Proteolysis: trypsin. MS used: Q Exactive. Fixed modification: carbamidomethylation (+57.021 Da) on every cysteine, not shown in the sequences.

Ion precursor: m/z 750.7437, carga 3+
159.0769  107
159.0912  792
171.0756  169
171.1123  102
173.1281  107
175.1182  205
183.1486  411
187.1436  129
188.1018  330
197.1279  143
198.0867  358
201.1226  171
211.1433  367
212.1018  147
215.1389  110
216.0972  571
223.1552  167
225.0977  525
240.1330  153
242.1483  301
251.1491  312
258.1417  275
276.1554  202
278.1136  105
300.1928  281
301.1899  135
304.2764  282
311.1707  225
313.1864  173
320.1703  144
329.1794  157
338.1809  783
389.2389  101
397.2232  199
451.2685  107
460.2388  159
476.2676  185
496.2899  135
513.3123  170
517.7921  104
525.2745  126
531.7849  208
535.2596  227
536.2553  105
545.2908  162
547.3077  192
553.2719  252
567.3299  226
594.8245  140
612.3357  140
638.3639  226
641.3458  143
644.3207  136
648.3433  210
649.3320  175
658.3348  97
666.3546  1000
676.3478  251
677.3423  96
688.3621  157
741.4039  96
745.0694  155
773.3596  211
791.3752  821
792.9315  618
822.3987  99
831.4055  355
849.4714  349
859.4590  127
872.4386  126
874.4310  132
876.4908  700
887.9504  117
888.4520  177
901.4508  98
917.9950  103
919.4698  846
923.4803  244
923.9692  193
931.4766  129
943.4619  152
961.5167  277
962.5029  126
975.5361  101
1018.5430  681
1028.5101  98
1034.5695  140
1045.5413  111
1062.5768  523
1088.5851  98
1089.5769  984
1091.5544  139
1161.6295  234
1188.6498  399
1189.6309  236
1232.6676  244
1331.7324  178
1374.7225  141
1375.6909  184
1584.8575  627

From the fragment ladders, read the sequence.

The neutral mass calculated from the precursor m/z 750.7437 and charge 3+ is 2249.209 Da.

y series, C-terminal end first, starting from the mass of water plus a proton (19.018):
y2 276.1554: +257.1376 = perhaps E + K, or R + T (order unknown)
y3 389.2389: +113.0835 = L/I
y4 476.2676: +87.0287 = S
y5 547.3077: +71.0401 = A
y6 676.3478: +129.0401 = E
y7 791.3752: +115.0274 = D
y8 919.4698: +128.0946 = K
y9 1018.5430: +99.0732 = V
y10 1089.5769: +71.0339 = A
y11 1188.6498: +99.0729 = V
y12 1374.7225: +186.0727 = W
y14 1584.8575: +210.1350 = perhaps L/I + P (order unknown)
Beyond the last y ion, up to the whole peptide (MH+): 665.36 = an unassigned stretch

b ions read from the N-terminal end; the starting point is a proton (1.007):
b2 216.0972: +215.0899 = perhaps N + T, or Q + S (order unknown)
b3 329.1794: +113.0822 = L/I
b5 553.2719: +224.0925 = perhaps H + S (order unknown)
b6 666.3546: +113.0827 = L/I
b8 876.4908: +210.1362 = perhaps L/I + P (order unknown)
b9 1062.5768: +186.0860 = W
b10 1161.6295: +99.0527 = V
b11 1232.6676: +71.0381 = A
b12 1331.7324: +99.0648 = V

So far the sequence reads [215.0899]L[224.0925]L[210.1362]WVAVKDEASL[257.1376], with masses in place of the unread parts. L stands for leucine or isoleucine, which have the same mass.

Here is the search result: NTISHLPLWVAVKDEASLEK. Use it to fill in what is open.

- NT: calculated 215.091, observed 215.0899
- SH: calculated 224.091, observed 224.0925
- PL: calculated 210.137, observed 210.1362
- EK: calculated 257.138, observed 257.1376
Total: 2249.206 Da calculated, 2249.209 Da from the precursor.

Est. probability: 99%
Annotated peaks: 276.1554 y2 +EK; 389.2389 y3 +L; 476.2676 y4 +S; 547.3077 y5 +A; 676.3478 y6 +E; 791.3752 y7 +D; 919.4698 y8 +K; 460.2388 y8(2+); 1018.5430 y9 +V; 1089.5769 y10 +A; 545.2908 y10(2+); 1188.6498 y11 +V; 594.8245 y11(2+); 1374.7225 y12 +W; 1584.8575 y14 +PL; 792.9315 y14(2+); 849.4714 y15(2+) +L; 917.9950 y16(2+) +H; 961.5167 y17(2+) +S; 641.3458 y17(3+); 216.0972 b2 +NT; 329.1794 b3 +I; 553.2719 b5 +SH; 666.3546 b6 +L; 876.4908 b8 +PL; 1062.5768 b9 +W; 531.7849 b9(2+); 1161.6295 b10 +V; 1232.6676 b11 +A; 1331.7324 b12 +V; 258.1417 y2-H2O; 658.3348 y6-H2O; 773.3596 y7-H2O; 901.4508 y8-H2O; 198.0867 b2-H2O; 311.1707 b3-H2O; 535.2596 b5-H2O; 648.3433 b6-H2O; 649.3320 b6-NH3; 859.4590 b8-NH3; 1045.5413 b9-NH3; 188.1018 a2; 301.1899 a3; 525.2745 a5; 638.3639 a6; 1034.5695 a9; 745.0694 parent-NH3(3+); 159.0769 internal AS; 171.1123 internal VA; 173.1281 internal IS-CO; 183.1486 internal LP-CO; 187.1436 internal TI-CO; 197.1279 internal TI-H2O; 201.1226 internal IS; 211.1433 internal LP; 215.1389 internal TI; 223.1552 internal HL-CO; 225.0977 internal SH; 251.1491 internal HL; 320.1703 internal ISH-H2O; 338.1809 internal ISH; 397.2232 internal PLW; 496.2899 internal PLWV; 567.3299 internal PLWVA; 159.0912 imm W